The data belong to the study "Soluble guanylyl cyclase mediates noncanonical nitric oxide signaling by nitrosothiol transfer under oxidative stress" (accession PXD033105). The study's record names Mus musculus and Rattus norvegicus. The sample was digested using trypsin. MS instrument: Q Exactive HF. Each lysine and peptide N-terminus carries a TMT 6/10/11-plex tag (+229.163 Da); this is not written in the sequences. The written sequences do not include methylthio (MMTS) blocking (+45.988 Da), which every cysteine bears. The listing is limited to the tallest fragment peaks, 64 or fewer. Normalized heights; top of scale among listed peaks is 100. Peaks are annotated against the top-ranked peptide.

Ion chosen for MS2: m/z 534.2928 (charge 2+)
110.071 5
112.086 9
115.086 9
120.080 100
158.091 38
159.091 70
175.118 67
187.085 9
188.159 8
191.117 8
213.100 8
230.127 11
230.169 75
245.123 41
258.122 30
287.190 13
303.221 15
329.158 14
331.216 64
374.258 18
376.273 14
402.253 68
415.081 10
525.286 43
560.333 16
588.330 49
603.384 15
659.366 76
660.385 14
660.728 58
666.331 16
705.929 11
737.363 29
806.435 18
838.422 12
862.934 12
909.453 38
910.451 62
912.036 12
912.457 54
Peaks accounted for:
mz,ion
175.12,y(1)
666.33,y(5)
737.36,y(6)
331.22,b(1)
402.25,b(2)
588.33,b(3)
659.37,b(4)
806.44,b(5)
158.09,y(1)-NH3
245.12,y(2)-NH3
303.22,a(1)
374.26,a(2)
560.33,a(3)
525.29,p-H2O 2+
230.13,int(AW-CO)
258.12,int(AW)
329.16,int(AWA)
112.09,R-NH3 immonium
120.08,F immonium
159.09,W immonium
230.17,whole tag
ID: TAWAFSR (very strong)
Modified residues: only the fixed ones; Cleavages seen: 6 of 6; Organism: Rattus norvegicus; Measured neutral mass: 1066.571 Da; Residues the ladder does not order: none